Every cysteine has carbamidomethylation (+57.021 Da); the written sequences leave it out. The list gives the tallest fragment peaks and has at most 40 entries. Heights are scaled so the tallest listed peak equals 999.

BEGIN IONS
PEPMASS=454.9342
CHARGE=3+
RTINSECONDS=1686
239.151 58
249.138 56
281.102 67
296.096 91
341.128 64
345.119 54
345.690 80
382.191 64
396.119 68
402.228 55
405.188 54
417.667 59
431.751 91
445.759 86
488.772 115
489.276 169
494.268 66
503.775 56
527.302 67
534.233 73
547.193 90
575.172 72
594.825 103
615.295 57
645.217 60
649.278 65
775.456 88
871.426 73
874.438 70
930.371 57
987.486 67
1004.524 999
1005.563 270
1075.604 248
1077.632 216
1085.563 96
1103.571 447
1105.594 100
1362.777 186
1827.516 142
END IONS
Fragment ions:
b4: 527.302
b5++: 345.690
b6++: 402.228
b8: 1004.524
b8-NH3: 987.486
parent: 1362.777
Possible identities: {"RRVDYLSNVLK": 0.90}
Precursor mass error: +2.1 ppm
Intensity explained: 29%
Taxon: Flavobacterium johnsoniae
Neutral mass: 1361.781 Da

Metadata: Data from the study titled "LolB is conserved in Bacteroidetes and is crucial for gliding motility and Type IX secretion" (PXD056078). The sample derives from Flavobacterium johnsoniae. Protein cleavage by trypsin. Instrument | timsTOF Pro.